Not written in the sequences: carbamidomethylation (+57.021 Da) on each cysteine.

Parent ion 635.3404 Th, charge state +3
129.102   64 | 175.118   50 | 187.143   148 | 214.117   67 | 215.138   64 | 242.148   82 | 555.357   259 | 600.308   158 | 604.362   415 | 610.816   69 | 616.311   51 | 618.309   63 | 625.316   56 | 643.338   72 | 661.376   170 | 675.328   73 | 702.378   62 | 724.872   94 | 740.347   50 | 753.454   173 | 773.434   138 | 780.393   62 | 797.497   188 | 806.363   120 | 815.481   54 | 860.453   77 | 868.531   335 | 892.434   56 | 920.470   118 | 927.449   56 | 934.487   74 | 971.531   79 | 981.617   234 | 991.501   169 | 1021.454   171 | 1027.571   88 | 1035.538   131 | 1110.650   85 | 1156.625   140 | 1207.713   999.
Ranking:
  TILQVEGQTGLNKLM(ox)DK	fairly confident, 90%
Elemental formula: C81H142N22O28S | Theoretical neutral mass: 1903.0085 Da | Backbone bonds with an ion: 6 of 16 | Observed mass: 1902.999 Da | Residues whose order the peaks leave open: T1-I2, L3-Q4, G7-Q8, G10-K17
Annotation: 934.487 y8, 1035.538 y9 +T, 610.816 y11²⁺ +GQ, 675.328 y12²⁺ +E, 724.872 y13²⁺ +V, 215.138 b2 +TI, 555.357 b5 +LQV, 129.102 y1-H2O, 860.453 y7-NH3, 1156.625 y11-CH4SO, 643.338 y12-CH4SO²⁺, 780.393 y14-NH3²⁺, 187.143 a2

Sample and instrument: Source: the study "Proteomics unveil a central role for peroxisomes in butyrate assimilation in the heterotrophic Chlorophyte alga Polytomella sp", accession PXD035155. Species sampled: Polytomella sp. SAG 198.80. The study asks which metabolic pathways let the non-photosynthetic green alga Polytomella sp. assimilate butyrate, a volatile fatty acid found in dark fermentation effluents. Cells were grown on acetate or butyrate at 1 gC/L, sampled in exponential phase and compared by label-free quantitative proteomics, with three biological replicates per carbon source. Sample details: strain: SAG 198.80; material: cells; medium: HAP medium with acetate (1 gC/L); time: exponential growth phase. Cleaved with trypsin. Data were collected on Q Exactive HF.